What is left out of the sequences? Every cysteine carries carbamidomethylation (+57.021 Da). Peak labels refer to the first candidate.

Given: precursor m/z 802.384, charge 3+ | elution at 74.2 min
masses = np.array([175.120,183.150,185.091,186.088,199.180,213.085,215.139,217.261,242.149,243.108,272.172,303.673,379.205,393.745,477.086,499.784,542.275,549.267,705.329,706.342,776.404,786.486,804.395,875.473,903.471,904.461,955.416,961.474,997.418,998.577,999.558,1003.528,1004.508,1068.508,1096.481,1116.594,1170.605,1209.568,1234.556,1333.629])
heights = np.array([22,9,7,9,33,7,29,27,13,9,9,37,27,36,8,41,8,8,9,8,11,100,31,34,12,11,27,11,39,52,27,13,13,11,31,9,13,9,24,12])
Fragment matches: 379.205 y3, 549.267 y5-64, 955.416 y8, 997.418 b9, 1004.508 y9-64, 1068.508 y9, 1096.481 b10, 1209.568 b11
Peptide: EHAISTQDDVIQIDNISM(ox)MTK
Match probability: 75%
Alternative assignments: EHAISTQDDVIQIDNISMM(ox)TK (prob. 15%)
Positional isomers that this scan does not fully resolve.
From protein: DUF3137 domain-containing protein (IGS65_007945, A0AAX1K1G5) | Location: 26-46 | Protein's organism: Streptococcus mutans
Further peaks fit a co-eluting peptide: LQHYYVVYGSQNNQLIIGDPDPSVKVTR [z=4] - 175.120 y1, 242.149 b2, 705.329 b5, 804.395 b6, 903.471 b7, 1170.605 y11

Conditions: Origin (species): Streptococcus mutans serotype C. Experimental condition: material: cytoplasmic membrane; medium: Terleckyj defined medium; genotype: wild type. For digestion, trypsin was used. What were the spectra measured on? Q Exactive HF.